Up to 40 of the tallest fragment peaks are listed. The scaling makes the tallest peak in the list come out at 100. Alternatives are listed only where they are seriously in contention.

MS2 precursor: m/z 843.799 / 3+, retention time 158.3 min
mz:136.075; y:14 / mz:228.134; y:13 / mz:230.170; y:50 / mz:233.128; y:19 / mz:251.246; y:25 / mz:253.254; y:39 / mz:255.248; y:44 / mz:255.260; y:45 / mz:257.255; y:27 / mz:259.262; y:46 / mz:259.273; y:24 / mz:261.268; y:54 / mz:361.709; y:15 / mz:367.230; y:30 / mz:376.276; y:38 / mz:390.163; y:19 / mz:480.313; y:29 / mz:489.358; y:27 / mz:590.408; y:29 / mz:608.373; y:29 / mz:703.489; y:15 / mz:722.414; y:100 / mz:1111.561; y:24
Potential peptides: {"(+229.16)-HLQNPYEINLMDELTLK(+229.16)": "very high"}
PTMs: a TMT 6/10/11-plex tag on the N-terminus and a TMT 6/10/11-plex tag on K17; Calculated mass: 2528.3714 Da; Bonds covered: 9 of 16; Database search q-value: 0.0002; Organism: Mytilus galloprovincialis; Observed mass: 2528.375 Da
Peak labels: {"immonium Y": 136.075, "int(IN)": 228.134, "whole tag": 230.170, "b4(2+)": 361.709, "b1": 367.230, "y1": 376.276, "int(PYE)": 390.163, "b2": 480.313, "y2": 489.358, "y3": 590.408, "b3": 608.373, "y4": 703.489, "b4": 722.414, "b7": 1111.561}

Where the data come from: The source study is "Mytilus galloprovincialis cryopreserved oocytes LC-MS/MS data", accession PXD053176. organism=Mytilus galloprovincialis. The study tests how two cryoprotectants, dimethyl sulfoxide and ethylene glycol, affect Mediterranean mussel oocytes, either alone with flash freezing or followed by monitored slow freezing, against seawater controls. Oocytes from four females were split into five treatments. The 20 samples were TMT-labelled and pooled, so each run holds a mix of conditions. The sample: material: oocytes; multiplexed conditions: seawater control, DMSO 1.5 M, ethylene glycol 1.5 M, each cryoprotectant with flash freezing or monitored slow freezing; fraction: 5. Proteolysis: trypsin. Measured on LTQ Orbitrap Elite.